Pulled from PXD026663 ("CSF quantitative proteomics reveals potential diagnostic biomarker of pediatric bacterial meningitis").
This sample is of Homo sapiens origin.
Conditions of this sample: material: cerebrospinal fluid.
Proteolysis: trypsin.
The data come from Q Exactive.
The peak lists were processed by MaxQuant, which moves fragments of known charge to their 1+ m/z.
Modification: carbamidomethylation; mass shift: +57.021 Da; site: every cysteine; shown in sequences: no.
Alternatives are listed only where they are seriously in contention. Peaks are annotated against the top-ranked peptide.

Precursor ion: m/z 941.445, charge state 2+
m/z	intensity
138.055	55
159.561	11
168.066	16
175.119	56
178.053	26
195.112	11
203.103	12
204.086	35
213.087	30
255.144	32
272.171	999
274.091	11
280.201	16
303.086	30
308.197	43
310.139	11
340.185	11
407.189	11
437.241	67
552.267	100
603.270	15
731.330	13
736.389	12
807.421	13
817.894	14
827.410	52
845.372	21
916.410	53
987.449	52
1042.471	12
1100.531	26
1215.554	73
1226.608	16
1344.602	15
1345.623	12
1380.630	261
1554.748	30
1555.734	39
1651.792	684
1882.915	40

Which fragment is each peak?
175.119 -> y1+, 195.112 -> int. PP, 203.103 -> a2+, 213.087 -> b2-H2O+, 255.144 -> y2-NH3+, 272.171 -> y2+, 308.197 -> int. PPL, 310.139 -> b3-H2O+, 340.185 -> int. PLE, 407.189 -> b4-H2O+, 437.241 -> int. PPLE, 552.267 -> int. PPLED, 603.270 -> y5+, 731.330 -> y6+, 845.372 -> y7+, 916.410 -> y8+, 987.449 -> y9+, 1100.531 -> y10+, 1215.554 -> y11+, 1344.602 -> y12+, 1554.748 -> y14+, 1651.792 -> y15+

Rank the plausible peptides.
ETPPLEDLAANQSEDPR 99%

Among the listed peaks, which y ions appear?
y1, y2, y5, y6, y7, y8, y9, y10, y11, y12, y14 and y15.

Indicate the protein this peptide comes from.
Protein dispatched homolog 3 (DISP3, Q9P2K9), residues 206 to 222.

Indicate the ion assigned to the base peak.
The annotation at m/z 272.171 is y2+, which stands for the last 2 residues (PR), charge 1+.

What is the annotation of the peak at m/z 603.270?
The ion y5+ gives the peak at m/z 603.270; it corresponds to the last 5 residues (SEDPR), charge 1+.